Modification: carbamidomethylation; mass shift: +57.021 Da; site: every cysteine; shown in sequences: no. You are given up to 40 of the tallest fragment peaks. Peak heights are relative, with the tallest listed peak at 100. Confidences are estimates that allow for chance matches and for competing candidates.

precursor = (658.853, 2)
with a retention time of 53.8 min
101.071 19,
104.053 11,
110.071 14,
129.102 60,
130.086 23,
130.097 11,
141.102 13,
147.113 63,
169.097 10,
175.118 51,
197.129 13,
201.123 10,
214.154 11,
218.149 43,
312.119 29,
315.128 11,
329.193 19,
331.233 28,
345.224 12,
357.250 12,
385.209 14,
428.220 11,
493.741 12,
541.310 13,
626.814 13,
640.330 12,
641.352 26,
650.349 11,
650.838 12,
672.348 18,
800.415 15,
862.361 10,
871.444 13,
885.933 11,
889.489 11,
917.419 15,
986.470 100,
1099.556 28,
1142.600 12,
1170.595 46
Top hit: RAAELMQADLAK
How sure: 0.99
Other contenders: n/a
Modified residues: none
Molecular formula: C55H97N17O18S
Theoretical neutral mass: 1315.6918 Da
Intensity explained: 66%
Bonds covered: 8 of 11
Residues the ladder does not order: R1-E4
Peaks accounted for:
- imm(Q), 101.07
- imm(M), 104.05
- y1-18, 129.10
- y1-17, 130.09
- y1, 147.11
- y2-17, 201.12
- y2, 218.15
- int QAD, 315.13
- y3, 331.23
- int AAEL, 385.21
- b4, 428.22
- b9^2+, 493.74
- b5, 541.31
- precursor-17^2+, 650.35
- b6, 672.35
- b7, 800.42
- b8, 871.44
- y8, 889.49
- b9, 986.47
- b10, 1099.56
- y11-18, 1142.60
- b11, 1170.60

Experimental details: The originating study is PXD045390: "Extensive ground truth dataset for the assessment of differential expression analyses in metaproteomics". Protease: trypsin. Fragment spectra were generated by HCD and measured on Orbitrap Exploris 480.